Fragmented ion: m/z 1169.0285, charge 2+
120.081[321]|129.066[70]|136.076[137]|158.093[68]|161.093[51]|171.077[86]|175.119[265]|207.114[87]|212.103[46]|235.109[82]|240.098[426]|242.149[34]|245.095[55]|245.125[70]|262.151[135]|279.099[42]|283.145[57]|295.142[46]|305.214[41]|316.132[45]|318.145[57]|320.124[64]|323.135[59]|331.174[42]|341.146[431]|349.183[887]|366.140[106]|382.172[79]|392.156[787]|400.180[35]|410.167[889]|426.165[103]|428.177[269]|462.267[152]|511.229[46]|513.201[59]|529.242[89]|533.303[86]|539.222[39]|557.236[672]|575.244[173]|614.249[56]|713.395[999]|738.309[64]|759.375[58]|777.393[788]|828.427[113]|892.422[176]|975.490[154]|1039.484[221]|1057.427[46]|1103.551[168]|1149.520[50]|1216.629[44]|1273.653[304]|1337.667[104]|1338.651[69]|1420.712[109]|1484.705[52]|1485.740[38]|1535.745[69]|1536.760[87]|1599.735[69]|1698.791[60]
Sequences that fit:
#1 [Gln->pyro-Glu]-QQTSFYDFGLQFDPM[Oxidation]AISSR, 99%
Modifications: cyclisation to pyroglutamate on the N-terminus and oxidation on M15
Formula: C105H149N25O34S
Monoisotopic mass: 2336.0419 Da
Precursor mass error: +0.2 ppm
Intensity explained: 81%
Protein match: Porin (H16_A3402, Q0K6A1)
Location: 139-158
Species: Cupriavidus necator
Neutral mass: 2336.042 Da
Stretches of unproven order: Q1-Q2, D7-G9, L10-Q11, P14-M15
Fragment annotation:
120.081 → imm F
136.076 → imm Y
158.093 → y1-NH3
175.119 → y1
207.114 → int. SF-CO
212.103 → a2
235.109 → int. SF
240.098 → b2
242.149 → int. LQ
245.095 → int. PM[Oxidation]
245.125 → y2-NH3
262.151 → y2
279.099 → int. YD
316.132 → int. PM[Oxidation]A
320.124 → int. DFG
323.135 → b3-H2O
331.174 → y3-H2O
341.146 → b3
349.183 → y3
400.180 → a4
410.167 → b4-H2O
426.165 → int. FYD
428.177 → b4
462.267 → y4
513.201 → int. SFYD
533.303 → y5
557.236 → b5-H2O
575.244 → b5
713.395 → y7-CH4SO
738.309 → b6
759.375 → y7-H2O
777.393 → y7
828.427 → y8-CH4SO
892.422 → y8
975.490 → y9-CH4SO
1039.484 → y9
1057.427 → b9
1103.551 → y10-CH4SO
1216.629 → y11-CH4SO
1273.653 → y12-CH4SO
1535.745 → y14-CH4SO
1536.760 → y14-CH4SO 13C
1599.735 → y14

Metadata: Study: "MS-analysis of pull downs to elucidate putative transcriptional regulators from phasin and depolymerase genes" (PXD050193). The sample originates from Cupriavidus necator H16. Conditions of this sample: strain: Re2058/pCB113 (derived from H16); material: promoter pull-down eluate from crude protein extract; medium: mineral salts medium with canola oil and urea; treatment: promoter DNA pull-down. Digestion enzyme: trypsin. Instrument = Q Exactive HF. These are deconvoluted peaks, so an ion of higher charge, the precursor included, can appear at its 1+ m/z.